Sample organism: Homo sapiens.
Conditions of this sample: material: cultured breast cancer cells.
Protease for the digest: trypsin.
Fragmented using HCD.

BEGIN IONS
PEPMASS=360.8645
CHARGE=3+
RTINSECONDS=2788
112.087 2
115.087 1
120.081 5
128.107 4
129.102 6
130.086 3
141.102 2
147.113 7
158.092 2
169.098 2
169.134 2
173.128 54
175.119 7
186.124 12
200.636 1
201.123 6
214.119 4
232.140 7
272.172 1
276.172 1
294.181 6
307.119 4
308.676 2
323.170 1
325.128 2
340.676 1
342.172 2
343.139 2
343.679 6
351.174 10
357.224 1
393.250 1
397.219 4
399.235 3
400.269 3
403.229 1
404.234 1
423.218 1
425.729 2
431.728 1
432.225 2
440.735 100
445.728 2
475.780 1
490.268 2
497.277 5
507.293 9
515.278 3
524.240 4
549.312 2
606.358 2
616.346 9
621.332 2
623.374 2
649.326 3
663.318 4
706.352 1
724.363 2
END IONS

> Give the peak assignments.
175.119	y1
232.140	y2
340.676	y5++
397.219	y6++
440.735	y7++
497.277	y8++
201.123	b2
158.092	y1-NH3
663.318	y5-NH3
431.728	y7-H2O++
432.225	y7-NH3++
173.128	a2
357.224	internal-SLR
112.087	immonium R-NH3

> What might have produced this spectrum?
#1 SISLRYEGR: 99%

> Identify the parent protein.
Tyrosine-protein kinase ABL1 (ABL1, P00519), residues 162 to 170 (not unique: other genes encoding it, 1).

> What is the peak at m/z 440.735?
That's y7++ at m/z 440.735, in other words the last 7 residues (SLRYEGR), charge 2+.

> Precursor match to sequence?
Using the theoretical m/z of 360.8647, one obtains an error of -0.6 ppm.

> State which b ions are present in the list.
b2.